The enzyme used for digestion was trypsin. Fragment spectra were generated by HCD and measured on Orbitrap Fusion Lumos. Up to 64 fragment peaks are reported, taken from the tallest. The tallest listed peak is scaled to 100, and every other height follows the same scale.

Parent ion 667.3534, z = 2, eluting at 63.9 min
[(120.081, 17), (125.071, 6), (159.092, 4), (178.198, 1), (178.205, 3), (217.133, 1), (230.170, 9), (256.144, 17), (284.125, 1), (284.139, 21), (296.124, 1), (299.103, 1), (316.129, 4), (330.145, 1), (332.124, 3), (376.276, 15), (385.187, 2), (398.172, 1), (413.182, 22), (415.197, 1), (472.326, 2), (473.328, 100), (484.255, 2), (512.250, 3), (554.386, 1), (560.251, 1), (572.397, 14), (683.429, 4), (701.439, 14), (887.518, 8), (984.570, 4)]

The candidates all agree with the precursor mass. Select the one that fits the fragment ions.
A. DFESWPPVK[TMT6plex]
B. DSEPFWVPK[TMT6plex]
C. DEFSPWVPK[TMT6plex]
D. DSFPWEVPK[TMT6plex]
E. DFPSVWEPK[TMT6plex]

Select D (DSFPWEVPK[TMT6plex]).

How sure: 99%
Fragment annotation: imm. F = 120.081, imm. W = 159.092, whole tag = 230.170, internal PW-CO = 256.144, internal PW = 284.139, internal WE = 316.129, b3-H2O = 332.124, y1 = 376.276, internal PWE = 413.182, internal WEV = 415.197, y2 = 473.328, internal PWEV = 512.250, y3-H2O = 554.386, internal FPWE = 560.251, y3 = 572.397, y4-H2O = 683.429, y4 = 701.439, y5 = 887.518, y6 = 984.570